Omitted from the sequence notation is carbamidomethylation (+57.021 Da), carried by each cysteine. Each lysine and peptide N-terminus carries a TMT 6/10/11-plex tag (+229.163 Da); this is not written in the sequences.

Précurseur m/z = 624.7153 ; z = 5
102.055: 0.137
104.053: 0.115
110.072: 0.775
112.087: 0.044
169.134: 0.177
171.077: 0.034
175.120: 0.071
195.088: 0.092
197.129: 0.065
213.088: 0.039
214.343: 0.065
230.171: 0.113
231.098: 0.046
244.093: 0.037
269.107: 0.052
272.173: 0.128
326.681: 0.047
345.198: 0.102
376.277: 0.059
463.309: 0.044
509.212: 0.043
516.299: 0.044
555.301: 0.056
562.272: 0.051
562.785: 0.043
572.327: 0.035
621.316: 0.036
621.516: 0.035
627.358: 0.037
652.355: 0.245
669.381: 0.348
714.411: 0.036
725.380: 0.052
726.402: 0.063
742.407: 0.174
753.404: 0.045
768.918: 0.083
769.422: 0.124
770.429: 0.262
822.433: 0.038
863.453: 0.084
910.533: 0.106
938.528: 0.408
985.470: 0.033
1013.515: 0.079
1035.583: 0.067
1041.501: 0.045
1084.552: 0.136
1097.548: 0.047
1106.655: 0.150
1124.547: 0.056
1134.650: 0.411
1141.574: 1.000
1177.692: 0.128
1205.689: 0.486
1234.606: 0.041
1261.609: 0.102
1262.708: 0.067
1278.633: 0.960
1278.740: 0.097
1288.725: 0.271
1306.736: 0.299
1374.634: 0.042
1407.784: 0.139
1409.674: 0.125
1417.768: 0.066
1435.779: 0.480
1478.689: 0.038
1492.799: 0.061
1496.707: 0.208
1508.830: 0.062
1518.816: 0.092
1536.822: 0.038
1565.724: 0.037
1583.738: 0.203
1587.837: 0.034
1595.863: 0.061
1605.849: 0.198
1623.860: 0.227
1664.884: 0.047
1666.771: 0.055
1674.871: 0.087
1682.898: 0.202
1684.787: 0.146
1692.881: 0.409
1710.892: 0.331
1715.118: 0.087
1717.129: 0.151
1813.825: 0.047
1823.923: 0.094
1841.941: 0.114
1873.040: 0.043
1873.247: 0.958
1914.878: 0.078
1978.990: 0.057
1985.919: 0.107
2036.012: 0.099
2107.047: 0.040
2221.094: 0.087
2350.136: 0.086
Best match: DSPGRPVPVATETSSMHGANETPSGRPR
Certainty: almost certain, 99%
PTMs: only the fixed ones | Elemental formula: C126[13C]4H212N41[15N]O45S | Intensity explained: 85% | Bond coverage: 21 of 27 | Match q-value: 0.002 | From protein: Transforming acidic coiled-coil-containing protein 3 (TACC3, Q9Y6A5) | Location: 569-596 | Organism: Homo sapiens | Observed mass: 3118.540 Da | Stretches of unproven order: S2-R5, P6-V7, S24-R26
Explained peaks: y(11) (1141.574), y(12) (1278.633), immonium H (110.072), b(10) (1205.689), b(12) (1435.779), b(9) (1134.650), b(15)-H2O (1692.881), b(7) (938.528), y(6) (669.381), b(15) (1710.892), b(11) (1306.736), b(11)-H2O (1288.725), y(7) (770.429), y(6)-NH3 (652.355), b(14) (1623.860), y(14) (1496.707), y(15) (1583.738), a(15) (1682.898), b(14)-H2O (1605.849), int(PV-CO) (169.134), b(5) (742.407), a(9) (1106.655), y(16) (1684.787), a(12) (1407.784), immonium E (102.055), y(10) (1084.552), a(10) (1177.692), y(2) (272.173), y(13) (1409.674), b(13) 2+ M+1 (769.422), immonium M (104.053), b(16) (1841.941), whole tag (230.171), y(19) (1985.919), a(7) (910.533), y(12)-NH3 (1261.609), b(1) (345.198), b(18) (2036.012), a(11) (1278.740), b(16)-H2O (1823.923), int(HG) (195.088), b(13)-H2O (1518.816), b(20) (2221.094), b(21) (2350.136), b(13) 2+ (768.918), y(9) (1013.515), y(18) (1914.878), y(1) (175.120), b(8) (1035.583), b(12)-H2O (1417.768), int(PV) (197.129), a(13) (1508.830), a(14) (1595.863), b(17) (1978.990), y(5)-NH3 (555.301), y(11)-NH3 (1124.547), y(16)-H2O (1666.771), int(MH) (269.107), b(5)-NH3 (725.380), y(16) 3+ (562.272), y(17) (1813.825), y(6)-NH3 2+ (326.681), int(TE) (231.098), y(7)-NH3 (753.404), immonium R-NH3 (112.087), b(19) (2107.047), int(TE-H2O) (213.088), b(6)-NH3 (822.433), b(13) (1536.822), y(14)-H2O (1478.689), int(NE) (244.093), y(15)-H2O (1565.724), a(5) (714.411), parent-NH3 5+ (621.316), parent-NH3 5+ M+1 (621.516), y(5) (572.327)

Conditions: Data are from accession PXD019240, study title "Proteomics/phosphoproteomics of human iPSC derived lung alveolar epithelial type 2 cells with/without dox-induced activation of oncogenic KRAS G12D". The sample is from Homo sapiens. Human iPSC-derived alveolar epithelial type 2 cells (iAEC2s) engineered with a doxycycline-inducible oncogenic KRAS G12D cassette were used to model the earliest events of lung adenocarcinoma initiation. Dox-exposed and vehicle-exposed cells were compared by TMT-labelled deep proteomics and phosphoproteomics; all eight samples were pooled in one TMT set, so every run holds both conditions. The sample: strain: iPSC line with NKX2-1 GFP and SFTPC tdTomato reporters; material: iPSC-derived alveolar epithelial type 2 cells; genotype: doxycycline-inducible KRAS G12D in AAVS1; extract: whole proteome; tmt mix: doxycycline vs vehicle. Peptides were generated by digestion with trypsin. Spectra from Q Exactive HF-X. Note that fragments of known charge are reported as if singly charged.